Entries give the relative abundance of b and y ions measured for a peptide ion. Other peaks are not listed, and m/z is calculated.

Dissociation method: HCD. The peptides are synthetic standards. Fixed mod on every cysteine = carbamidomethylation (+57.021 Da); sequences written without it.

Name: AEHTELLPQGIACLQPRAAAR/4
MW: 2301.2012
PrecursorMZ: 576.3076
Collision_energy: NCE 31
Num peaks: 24
175.119 41 y1
201.087 7 b2
321.196 20 y6++
338.146 40 b3
341.164 4 b6++
385.225 12 y7++
388.230 4 y4
397.706 7 b7++
439.194 22 b4
441.767 54 y8++
446.232 15 b8++
503.609 445 y14+++
521.782 107 y9++
538.772 29 b10++
557.301 455 y10++
568.236 138 b5
613.843 103 y11++
641.384 5 y6
642.354 999 y12++
681.320 357 b6
706.383 302 y13++
754.909 390 y14++
794.404 325 b7
1076.537 21 b10

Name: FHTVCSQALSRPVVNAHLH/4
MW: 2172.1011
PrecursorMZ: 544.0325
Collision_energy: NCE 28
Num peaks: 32
136.078 216 y3+++
156.077 422 y1
243.129 259 b4++
269.161 118 y2
285.135 279 b2
323.144 86 b5++
366.660 52 b6++
386.182 93 b3
406.220 94 y3
414.907 42 y11+++
430.690 44 b7++
438.586 53 y12+++
466.208 64 b8++
477.257 891 y4
485.251 193 b4
495.254 41 b13+++
528.277 59 b14+++
565.315 334 y10++
591.300 141 y5
621.857 518 y11++
645.281 175 b5
657.375 999 y12++
673.351 39 b18+++
690.368 40 y6
721.405 137 y13++
732.313 71 b6
742.377 127 b13++
764.921 159 y14++
844.936 126 y15++
848.933 35 b15++
860.372 40 b7
931.409 67 b8

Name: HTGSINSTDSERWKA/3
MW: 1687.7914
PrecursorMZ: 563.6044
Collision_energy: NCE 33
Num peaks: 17
218.150 271 y2
239.114 518 b2
383.167 568 b4
388.706 363 y6++
404.229 147 y3
496.251 626 b5
496.743 163 y8++
560.330 243 y4
610.294 774 b6
689.373 319 y5
697.326 266 b7
725.850 483 y13++
776.405 925 y6
891.432 999 y7
992.480 481 y8
1079.512 470 y9
1193.555 213 y10

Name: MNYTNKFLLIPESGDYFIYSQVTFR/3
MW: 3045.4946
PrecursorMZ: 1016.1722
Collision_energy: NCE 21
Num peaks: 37
175.119 32 y1
246.091 19 b2
322.187 78 y2
409.154 15 b3
423.235 104 y3
506.750 16 b8++
510.202 13 b4
522.303 61 y4
563.292 82 b9++
580.809 8 y9++
619.834 60 b10++
624.245 10 b5
650.362 58 y5
668.360 9 b11++
737.394 168 y6
752.340 10 b6
791.880 17 y13++
862.422 18 b15++
899.408 18 b7
900.457 330 y7
904.928 999 y15++
943.953 42 b16++
961.470 128 y16++
1012.492 60 b8
1013.541 185 y8
1017.487 91 b17++
1074.030 42 b18++
1125.576 219 b9
1155.561 25 b19++
1160.610 128 y9
1238.660 570 b10
1323.673 42 y10
1438.700 28 y11
1464.755 18 b12
1495.722 39 y12
1582.754 29 y13
1808.849 93 y15

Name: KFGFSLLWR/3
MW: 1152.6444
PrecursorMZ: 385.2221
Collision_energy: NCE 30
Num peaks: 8
175.119 518 y1
237.645 30 y3++
361.198 966 y2
474.282 999 y3
480.261 48 b4
567.293 269 b5
587.366 129 y4
680.377 54 b6

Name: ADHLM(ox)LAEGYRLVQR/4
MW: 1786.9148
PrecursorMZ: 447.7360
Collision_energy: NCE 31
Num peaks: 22
175.119 126 y1
187.071 15 b2
219.111 17 b4++
292.628 77 b5++
303.178 104 y2
324.130 92 b3
336.219 10 y5++
349.171 60 b6++
402.246 32 y3
417.751 27 y6++
437.214 102 b4
446.262 480 y7++
510.783 999 y8++
515.330 46 y4
546.301 520 y9++
572.966 20 y14+++
584.250 300 b5
602.844 172 y10++
676.361 71 y11++
697.334 139 b6
732.903 27 y12++
768.371 13 b7

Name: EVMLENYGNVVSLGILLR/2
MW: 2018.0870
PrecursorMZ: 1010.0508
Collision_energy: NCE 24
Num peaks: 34
175.119 203 y1
229.118 126 b2
288.203 214 y2
360.159 301 b3
401.287 496 y3
473.243 197 b4
514.371 113 y4
571.393 723 y5
602.285 272 b5
684.477 211 y6
709.412 16 y13++
716.328 163 b6
771.509 999 y7
773.933 49 y14++
830.475 268 y15++
870.577 779 y8
879.392 353 b7
895.995 325 y16++
936.413 72 b8
969.646 207 y9
1050.456 70 b9
1083.688 175 y10
1140.710 967 y11
1149.525 312 b10
1248.593 234 b11
1303.773 325 y12
1335.625 43 b12
1417.816 384 y13
1448.709 63 b13
1505.730 29 b14
1546.859 208 y14
1618.815 48 b15
1659.943 30 y15
1731.899 11 b16

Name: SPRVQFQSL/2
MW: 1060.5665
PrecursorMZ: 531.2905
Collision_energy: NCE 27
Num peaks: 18
132.102 210 y1
185.092 10 b2
219.134 775 y2
284.664 75 b5++
341.193 51 b3
347.193 70 y3
358.198 124 b6++
422.227 266 b7++
440.262 79 b4
465.743 285 b8++
487.775 7 y8++
494.261 50 y4
568.320 633 b5
622.320 8 y5
715.389 515 b6
843.447 999 b7
877.489 18 y7
930.479 180 b8

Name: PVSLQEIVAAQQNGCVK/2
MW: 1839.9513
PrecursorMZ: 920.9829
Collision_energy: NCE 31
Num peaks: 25
147.113 81 y1
197.128 510 b2
246.181 69 y2
284.160 795 b3
397.245 290 b4
406.212 99 y3
463.233 272 y4
525.303 380 b5
577.276 288 y5
654.346 700 b6
705.335 243 y6
767.430 436 b7
833.393 268 y7
866.498 223 b8
904.431 611 y8
937.535 98 b9
975.468 999 y9
1008.572 50 b10
1074.536 836 y10
1136.631 29 b11
1187.620 377 y11
1316.663 310 y12
1444.721 164 y13
1557.805 45 y14
1644.837 71 y15

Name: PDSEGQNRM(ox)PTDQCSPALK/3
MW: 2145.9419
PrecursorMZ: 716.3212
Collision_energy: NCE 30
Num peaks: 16
147.113 265 y1
213.087 934 b2
260.197 211 y2
300.119 207 b3
428.287 295 y4
429.162 181 b4
442.696 179 b8++
767.361 157 y13++
803.408 229 y7
859.901 597 y15++
918.435 309 y8
924.422 259 y16++
944.383 439 b17++
967.938 999 y17++
1025.452 696 y18++
1116.535 220 y10

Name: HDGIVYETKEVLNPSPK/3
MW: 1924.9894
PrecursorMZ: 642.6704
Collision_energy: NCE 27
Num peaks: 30
147.113 204 y1
212.103 52 b4++
244.166 856 y2
253.093 515 b2
310.115 48 b3
423.199 287 b4
428.250 294 y4
506.295 330 y9++
522.261 571 b9++
522.267 571 b5
542.293 234 y5
556.819 713 y10++
586.783 686 b10++
621.340 72 y11++
636.317 309 b11++
655.377 380 y6
685.330 322 b6
692.859 59 b12++
702.872 184 y12++
749.880 204 b13++
752.406 166 y13++
754.446 443 y7
814.373 773 b7
837.459 766 y15++
841.923 431 b15++
883.488 999 y8
894.973 961 y16++
915.421 415 b8
1011.583 182 y9
1112.631 179 y10

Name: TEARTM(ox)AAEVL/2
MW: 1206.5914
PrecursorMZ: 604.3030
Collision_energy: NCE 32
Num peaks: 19
132.102 124 y1
231.098 93 b2
231.170 209 y2
302.135 7 b3
353.663 52 b6++
360.213 5 y3
389.182 225 b7++
424.700 165 b8++
431.250 7 y4
458.236 19 b4
489.221 172 b9++
538.756 13 b10++
559.283 11 b5
706.319 65 b6
750.370 6 y7
777.356 131 b7
848.393 240 b8
977.436 999 b9
1076.504 122 b10

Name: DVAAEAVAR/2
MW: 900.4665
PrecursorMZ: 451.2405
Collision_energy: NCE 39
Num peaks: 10
175.119 425 y1
215.103 659 b2
246.156 144 y2
286.140 163 b3
345.224 111 y3
357.177 22 b4
416.262 517 y4
545.304 404 y5
616.341 470 y6
687.378 999 y7

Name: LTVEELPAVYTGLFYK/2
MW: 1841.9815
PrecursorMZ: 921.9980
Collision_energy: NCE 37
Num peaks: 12
147.113 234 y1
215.139 759 b2
310.176 356 y2
443.250 329 b4
457.245 442 y3
570.329 201 y4
572.293 185 b5
627.350 663 y5
728.398 521 y6
891.461 478 y7
1061.567 155 y9
1158.619 999 y10